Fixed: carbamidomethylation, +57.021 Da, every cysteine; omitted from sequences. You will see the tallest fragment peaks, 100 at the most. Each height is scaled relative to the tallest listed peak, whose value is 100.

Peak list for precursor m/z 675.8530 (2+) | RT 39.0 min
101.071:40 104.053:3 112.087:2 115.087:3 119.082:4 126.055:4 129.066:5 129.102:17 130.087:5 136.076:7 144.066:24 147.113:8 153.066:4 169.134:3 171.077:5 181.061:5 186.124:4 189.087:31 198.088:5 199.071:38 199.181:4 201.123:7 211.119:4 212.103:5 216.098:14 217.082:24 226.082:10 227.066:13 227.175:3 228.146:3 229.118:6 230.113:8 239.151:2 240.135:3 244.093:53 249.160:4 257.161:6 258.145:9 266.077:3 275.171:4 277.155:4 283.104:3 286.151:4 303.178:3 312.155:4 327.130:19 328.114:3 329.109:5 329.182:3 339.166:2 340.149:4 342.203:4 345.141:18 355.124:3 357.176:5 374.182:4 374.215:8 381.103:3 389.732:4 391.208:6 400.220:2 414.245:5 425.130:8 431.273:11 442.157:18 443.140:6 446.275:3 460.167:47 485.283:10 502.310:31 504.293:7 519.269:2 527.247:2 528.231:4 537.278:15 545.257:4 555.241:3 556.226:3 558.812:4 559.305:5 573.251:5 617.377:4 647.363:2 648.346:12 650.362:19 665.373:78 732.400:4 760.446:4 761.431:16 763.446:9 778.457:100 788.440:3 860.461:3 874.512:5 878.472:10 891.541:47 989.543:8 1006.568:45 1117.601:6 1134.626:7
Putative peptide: DTQDILYARQK (secure, 99%)
Mods: none
Monoisotopic mass: 1349.6939 Da
Share of listed intensity explained: 78%
Precursor neutral mass: 1349.691 Da
Annotation:
y1 147.113
y2 275.171
y3 431.273
y4 502.310
y5 665.373
y6 778.457
y6++ 389.732
y7 891.541
y7++ 446.275
y8 1006.568
y9 1134.626
b2 217.082
b3 345.141
b4 460.167
b5 573.251
y1-H2O 129.102
y1-NH3 130.087
y2-H2O 257.161
y2-NH3 258.145
y3-NH3 414.245
y4-NH3 485.283
y5-NH3 648.346
y6-NH3 761.431
y7-NH3 874.512
y8-NH3 989.543
y9-NH3 1117.601
y9-H2O++ 558.812
y9-NH3++ 559.305
b2-H2O 199.071
b3-H2O 327.130
b3-NH3 328.114
b4-H2O 442.157
b4-NH3 443.140
b5-H2O 555.241
b5-NH3 556.226
a2 189.087
a5 545.257
internal-IL-CO 199.181
internal-DI-CO 201.123
internal-TQ-H2O 212.103
internal-QD-CO 216.098
internal-IL 227.175
internal-AR 228.146
internal-DI 229.118
internal-TQ 230.113
internal-QD 244.093
internal-LY-CO 249.160
internal-LY 277.155
internal-DIL 342.203
internal-QDI 357.176
internal-YAR 391.208
internal-LYAR 504.293
internal-YARQ 519.269
Imm-Q 101.071
Imm-R-NH3 112.087
Imm-Y 136.076

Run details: Sample: Mus musculus. Sample details: fraction: SAX fraction pH 11. The digest was prepared with trypsin. Precursor fragmentation: HCD.